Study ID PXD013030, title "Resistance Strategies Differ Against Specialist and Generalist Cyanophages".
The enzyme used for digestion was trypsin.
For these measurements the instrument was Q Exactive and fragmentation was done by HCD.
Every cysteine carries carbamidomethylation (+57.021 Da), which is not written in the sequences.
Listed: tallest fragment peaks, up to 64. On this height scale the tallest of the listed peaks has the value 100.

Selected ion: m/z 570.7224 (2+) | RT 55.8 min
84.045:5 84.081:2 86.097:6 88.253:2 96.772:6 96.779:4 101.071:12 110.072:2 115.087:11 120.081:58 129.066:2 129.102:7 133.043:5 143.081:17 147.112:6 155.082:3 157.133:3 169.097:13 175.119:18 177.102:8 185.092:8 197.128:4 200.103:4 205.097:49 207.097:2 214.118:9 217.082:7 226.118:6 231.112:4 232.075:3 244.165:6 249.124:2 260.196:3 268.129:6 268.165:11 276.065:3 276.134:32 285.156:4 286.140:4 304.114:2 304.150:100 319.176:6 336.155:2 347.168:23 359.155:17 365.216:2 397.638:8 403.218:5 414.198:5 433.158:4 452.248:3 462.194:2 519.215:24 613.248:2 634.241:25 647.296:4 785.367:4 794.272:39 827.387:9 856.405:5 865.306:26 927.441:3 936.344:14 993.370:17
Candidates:
- FGAACDGDGDR [secure, 99%]
PTMs: only the fixed ones | Calculated monoisotopic mass: 1139.4302 Da | Bonds covered: 9 of 10
Interpreted peaks: 175.119 (y1+), 462.194 (y4+), 519.215 (y5+), 634.241 (y6+), 397.638 (y7++), 865.306 (y8+), 433.158 (y8++), 936.344 (y9+), 993.370 (y10+), 205.097 (b2+), 276.134 (b3+), 347.168 (b4+), 794.272 (b8+), 177.102 (a2+), 319.176 (a4+), 101.071 (internal GA-CO), 115.087 (internal AA-CO), 129.066 (internal GA), 143.081 (internal AA), 200.103 (internal GAA), 232.075 (internal AC), 276.065 (internal CD), 120.081 (immonium F), 133.043 (immonium C(cam))